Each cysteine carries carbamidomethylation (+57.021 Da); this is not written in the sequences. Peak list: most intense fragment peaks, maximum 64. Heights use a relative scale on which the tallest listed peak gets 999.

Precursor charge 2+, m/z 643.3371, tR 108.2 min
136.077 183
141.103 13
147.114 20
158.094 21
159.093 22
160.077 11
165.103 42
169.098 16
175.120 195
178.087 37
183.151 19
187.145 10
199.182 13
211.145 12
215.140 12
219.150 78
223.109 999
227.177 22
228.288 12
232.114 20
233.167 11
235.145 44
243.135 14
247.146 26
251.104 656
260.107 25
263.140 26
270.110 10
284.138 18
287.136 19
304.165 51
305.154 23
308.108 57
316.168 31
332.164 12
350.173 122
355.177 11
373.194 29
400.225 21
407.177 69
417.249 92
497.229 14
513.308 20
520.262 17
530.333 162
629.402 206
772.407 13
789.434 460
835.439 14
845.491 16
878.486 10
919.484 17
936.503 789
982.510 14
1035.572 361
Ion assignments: 175.120 y1+; 304.165 y2+; 417.249 y3+; 530.333 y4+; 629.402 y5+; 789.434 y6+; 936.503 y7+; 1035.572 y8+; 251.104 b2+; 350.173 b3+; 982.510 b8+; 158.094 y1-NH3+; 287.136 y2-NH3+; 400.225 y3-NH3+; 513.308 y4-NH3+; 772.407 y6-NH3+; 919.484 y7-NH3+; 332.164 b3-H2O+; 223.109 a2+; 199.182 internal LL-CO; 215.140 internal LE-CO; 219.150 internal VF-CO; 227.177 internal LL; 232.114 internal CV-CO; 235.145 internal YV-CO; 243.135 internal LE; 247.146 internal VF; 260.107 internal CV; 263.140 internal YV; 308.108 internal FC; 373.194 internal CVL; 407.177 internal VFC; 520.262 internal FCVL; 136.077 Y immonium
Proposed sequence: SYVFCVLLER
Probability: 99%
Formula: C59H92N14O16S; Calculated mass: 1284.6536 Da; Matched intensity: 93%; Measured neutral mass: 1284.660 Da; Order not fixed by the main ion series: S1-Y2

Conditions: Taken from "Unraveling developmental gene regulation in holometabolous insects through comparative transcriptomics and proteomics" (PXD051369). The material is from Bombyx mori. Sample conditions: material: whole animal; time: egg, freshly laid (white); stage: egg. Proteins were cut into peptides with trypsin. MS/MS on Orbitrap Exploris 480, fragmentation by HCD.